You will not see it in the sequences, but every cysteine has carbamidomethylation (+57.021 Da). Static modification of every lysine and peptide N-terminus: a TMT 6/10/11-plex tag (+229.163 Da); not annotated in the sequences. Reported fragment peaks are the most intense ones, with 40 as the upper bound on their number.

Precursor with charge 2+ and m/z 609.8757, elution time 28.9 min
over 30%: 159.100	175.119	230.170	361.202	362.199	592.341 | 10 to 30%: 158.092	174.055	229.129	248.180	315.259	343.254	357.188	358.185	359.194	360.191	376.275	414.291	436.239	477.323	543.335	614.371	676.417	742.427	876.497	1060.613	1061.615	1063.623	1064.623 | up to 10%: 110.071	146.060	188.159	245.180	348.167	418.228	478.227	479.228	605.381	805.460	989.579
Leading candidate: LAEAQTK
Reliability: very strong, 99%
Close rivals: nothing close
PTMs: only the fixed ones
Formula: C48[13C]8H97N11[15N]2O16
Bonds covered: 6 of 6
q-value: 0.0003
Precursor neutral mass: 1217.737 Da
Stretches of unproven order: none
Fragment annotation: 376.275 [y1], 477.323 [y2], 605.381 [y3], 676.417 [y4], 805.460 [y5], 876.497 [y6], 343.254 [b1], 414.291 [b2], 543.335 [b3], 614.371 [b4], 742.427 [b5], 315.259 [a1], 230.170 [intact tag]

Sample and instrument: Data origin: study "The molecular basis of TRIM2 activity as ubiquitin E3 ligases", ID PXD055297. Species listed for the study: Homo sapiens and Mus musculus. The sample: method: TMT isobaric labelling, high pH reversed-phase fractionation, nanoLC-MS/MS DDA; fraction: fraction 11. Protease for the digest: trypsin. Note that fragmentation was by HCD.